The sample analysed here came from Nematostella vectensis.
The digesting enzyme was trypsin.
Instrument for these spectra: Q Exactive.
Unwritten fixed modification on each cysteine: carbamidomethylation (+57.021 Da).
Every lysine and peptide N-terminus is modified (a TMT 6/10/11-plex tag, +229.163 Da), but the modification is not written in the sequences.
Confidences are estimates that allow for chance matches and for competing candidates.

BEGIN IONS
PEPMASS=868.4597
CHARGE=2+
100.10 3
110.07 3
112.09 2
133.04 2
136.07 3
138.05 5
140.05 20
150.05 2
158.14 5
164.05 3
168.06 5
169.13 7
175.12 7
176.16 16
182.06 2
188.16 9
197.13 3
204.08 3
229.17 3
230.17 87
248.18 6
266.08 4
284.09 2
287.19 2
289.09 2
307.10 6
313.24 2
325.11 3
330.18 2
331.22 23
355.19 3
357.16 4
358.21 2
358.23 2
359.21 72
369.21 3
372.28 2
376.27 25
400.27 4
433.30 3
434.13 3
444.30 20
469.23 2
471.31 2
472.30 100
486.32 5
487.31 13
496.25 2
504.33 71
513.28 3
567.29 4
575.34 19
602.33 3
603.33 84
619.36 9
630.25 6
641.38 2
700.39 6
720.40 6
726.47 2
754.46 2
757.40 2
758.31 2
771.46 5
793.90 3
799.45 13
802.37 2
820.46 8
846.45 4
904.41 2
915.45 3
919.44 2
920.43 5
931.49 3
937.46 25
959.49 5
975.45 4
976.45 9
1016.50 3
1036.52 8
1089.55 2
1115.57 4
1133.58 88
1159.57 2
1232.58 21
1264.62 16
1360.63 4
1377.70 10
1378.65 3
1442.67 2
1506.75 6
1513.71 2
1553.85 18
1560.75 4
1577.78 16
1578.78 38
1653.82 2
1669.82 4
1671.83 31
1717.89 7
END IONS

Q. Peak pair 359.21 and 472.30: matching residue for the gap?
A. The match is leucine or isoleucine (L/I): gap 113.09, residue mass 113.08.

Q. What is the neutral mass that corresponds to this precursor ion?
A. With 1.00728 as the proton mass, (m/z − 1.00728) × 2 = 1734.905 Da.

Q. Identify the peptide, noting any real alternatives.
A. ELMPVCGTDQK
Confidence in the match: 99%
Next best: none found

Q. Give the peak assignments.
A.
* 133.04 = immonium C(cam)
* 169.13 = int. PV-CO
* 197.13 = int. PV
* 230.17 = tag ion
* 331.22 = a1
* 357.16 = int. PVC
* 359.21 = b1
* 376.27 = y1
* 434.13 = int. CGTD
* 444.30 = a2
* 469.23 = y6++
* 472.30 = b2
* 486.32 = y2-H2O
* 487.31 = y2-NH3
* 504.33 = y2
* 567.29 = y8++
* 575.34 = a3
* 602.33 = y3-NH3
* 603.33 = b3
* 619.36 = y3
* 630.25 = int. PVCGTD
* 700.39 = b4
* 720.40 = y4
* 771.46 = a5
* 799.45 = b5
* 919.44 = y6-H2O
* 920.43 = y6-NH3
* 931.49 = a6
* 937.46 = y6
* 959.49 = b6
* 1016.50 = b7
* 1036.52 = y7
* 1115.57 = y8-H2O
* 1133.58 = y8
* 1232.58 = b9
* 1264.62 = y9
* 1360.63 = b10
* 1377.70 = y10

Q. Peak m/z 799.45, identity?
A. You are looking at b5 at m/z 799.45, which corresponds to the first 5 residues (ELMPV), charge 1+.

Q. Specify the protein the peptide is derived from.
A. Kazal-like domain-containing protein (NEMVEDRAFT_v1g113651, A7SCV8), residues 16 to 26.

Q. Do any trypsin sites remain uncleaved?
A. Count: 0.